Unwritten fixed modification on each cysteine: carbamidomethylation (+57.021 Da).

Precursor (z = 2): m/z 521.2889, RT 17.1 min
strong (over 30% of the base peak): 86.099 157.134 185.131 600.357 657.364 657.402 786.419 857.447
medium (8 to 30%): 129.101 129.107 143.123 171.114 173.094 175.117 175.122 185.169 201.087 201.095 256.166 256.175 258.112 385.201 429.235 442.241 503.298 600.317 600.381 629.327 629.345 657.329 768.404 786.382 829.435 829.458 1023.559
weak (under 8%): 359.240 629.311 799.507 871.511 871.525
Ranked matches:
1) ALAEGPGSALR - secure
Mods: none
Chemical formula: C44H76N14O15
Calculated mass: 1040.5615 Da
Precursor mass error: +1.7 ppm
Bonds covered: 7 of 10
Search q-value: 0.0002
Observed mass: 1040.563 Da
Order not fixed by the main ion series: A1-L2, G7-S8, A9-L10
Assigned peaks:
- 86.10: imm L/I
- 157.13: a2
- 173.09: internal-AE-28
- 175.12: y1
- 185.13: b2
- 201.09: internal-AE
- 256.17: b3
- 359.24: y3
- 385.20: b4
- 429.24: y9^2+
- 503.30: y5
- 600.36: y6
- 657.36: y7
- 768.40: y8-18
- 786.42: y8
- 857.45: y9

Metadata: Source organism: Streptomyces globisporus. Streptomyces isolates from the rhizosphere of wild medicinal plants are screened for novel bioactive compounds, with shotgun proteomics used to support discovery and characterization. Isolates were grown in ISP-4 broth for three days and their intracellular proteins were profiled. Experimental condition: material: mycelium; setting: rhizosphere isolate of wild medicinal plants; medium: ISP-4 broth; time: 3 days growth; extract: intracellular proteins, tryptic digest. Proteins were proteolysed with trypsin. Instrument used: TripleTOF 5600.